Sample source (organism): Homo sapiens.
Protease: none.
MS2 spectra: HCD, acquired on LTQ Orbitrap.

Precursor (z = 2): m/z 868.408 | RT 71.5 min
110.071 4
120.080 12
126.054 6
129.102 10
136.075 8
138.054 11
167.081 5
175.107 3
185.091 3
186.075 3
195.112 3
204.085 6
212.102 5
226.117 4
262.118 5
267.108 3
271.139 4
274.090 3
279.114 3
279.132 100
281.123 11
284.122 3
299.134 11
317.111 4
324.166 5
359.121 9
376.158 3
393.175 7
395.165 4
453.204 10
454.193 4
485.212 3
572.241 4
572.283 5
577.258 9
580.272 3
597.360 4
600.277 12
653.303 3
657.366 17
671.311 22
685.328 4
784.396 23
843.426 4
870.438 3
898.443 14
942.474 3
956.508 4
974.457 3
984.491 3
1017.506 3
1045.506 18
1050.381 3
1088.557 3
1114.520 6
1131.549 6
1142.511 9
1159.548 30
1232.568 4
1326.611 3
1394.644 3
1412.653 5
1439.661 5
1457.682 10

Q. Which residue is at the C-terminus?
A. The residue is tyrosine (Y).

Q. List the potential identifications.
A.
  VSHEFALNFNPSNPY | 0.99

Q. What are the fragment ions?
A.
y2: 279.132
b10: 1159.548
b7: 784.396
b6: 671.311
b9: 1045.506
b8: 898.443
b5: 600.277
immonium F: 120.080
int NPS-H2O: 281.123
int NPS: 299.134
b13: 1457.682
b4: 453.204
y5: 577.258
b10-NH3: 1142.511
immonium Y: 136.075
y3: 393.175
a10: 1131.549
int NP: 212.102
y12: 1412.653
b3: 324.166
int PS-H2O: 167.081
int NF: 262.118
b13-H2O: 1439.661
a5: 572.283
immonium H: 110.071
a9: 1017.506
int PS: 185.091
y12-H2O: 1394.644
int HE: 267.108
a8: 870.438
b6-H2O: 653.303
int HEFA: 485.212
b12-NH3: 1326.611
int NFN: 376.158
b10(2+): 580.272

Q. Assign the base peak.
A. The peak at m/z 279.132 is assigned to y2, which represents the last 2 residues (PY), charge 1+.

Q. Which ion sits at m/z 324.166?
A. m/z 324.166 is assigned as b3, that is, the first 3 residues (VSH), charge 1+.